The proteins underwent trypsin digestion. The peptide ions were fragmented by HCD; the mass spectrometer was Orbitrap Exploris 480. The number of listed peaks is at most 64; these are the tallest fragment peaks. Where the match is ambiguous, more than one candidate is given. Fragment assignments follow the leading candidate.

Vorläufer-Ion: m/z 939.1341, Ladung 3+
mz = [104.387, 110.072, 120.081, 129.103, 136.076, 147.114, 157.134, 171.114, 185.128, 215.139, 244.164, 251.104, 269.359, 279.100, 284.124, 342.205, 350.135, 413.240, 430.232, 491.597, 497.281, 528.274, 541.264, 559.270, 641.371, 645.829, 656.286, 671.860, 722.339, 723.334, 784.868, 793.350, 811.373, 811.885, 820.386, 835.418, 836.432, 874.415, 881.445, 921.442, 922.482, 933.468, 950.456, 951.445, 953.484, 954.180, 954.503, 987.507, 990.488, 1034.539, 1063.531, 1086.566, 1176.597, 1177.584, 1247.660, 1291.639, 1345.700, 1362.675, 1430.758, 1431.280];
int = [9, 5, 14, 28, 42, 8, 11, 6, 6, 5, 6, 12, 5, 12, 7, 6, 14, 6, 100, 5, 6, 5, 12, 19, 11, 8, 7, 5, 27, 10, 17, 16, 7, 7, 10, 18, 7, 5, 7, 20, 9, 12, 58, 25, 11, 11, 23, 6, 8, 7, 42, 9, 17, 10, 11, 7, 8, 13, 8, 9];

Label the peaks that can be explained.
147.114: y1 +K, 430.232: y4 +PGE, 559.270: y5 +E, 722.339: y6 +Y, 835.418: y7 +L, 950.456: y8 +D, 1063.531: y9 +L, 1176.597: y10 +L, 1247.660: y11 +A, 1362.675: y12 +D, 528.274: b5, 641.371: b6 +L, 645.829: b12^2, 784.868: b14^2 +YD, 820.386: b15^2 +A, 933.468: b17^2 +LL, 129.103: y1-18, 541.264: y5-18, 811.373: b15-18^2, 811.885: b15-17^2, 157.134: internal AL-28, 171.114: internal LG, 185.128: internal AL, 251.104: internal YD-28, 279.100: internal YD, 284.124: internal EPG, 342.205: internal LLD, 350.135: internal AYD, 413.240: internal DALL, 136.076: Y immonium

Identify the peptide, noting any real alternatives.
EKAQALGYQTEAYDALLDLYEPGEK, probability 0.99

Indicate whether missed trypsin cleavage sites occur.
missed=1; after K2.

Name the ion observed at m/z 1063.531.
mz=1063.531; ion=y9; description=the last 9 residues (LDLYEPGEK), charge 1+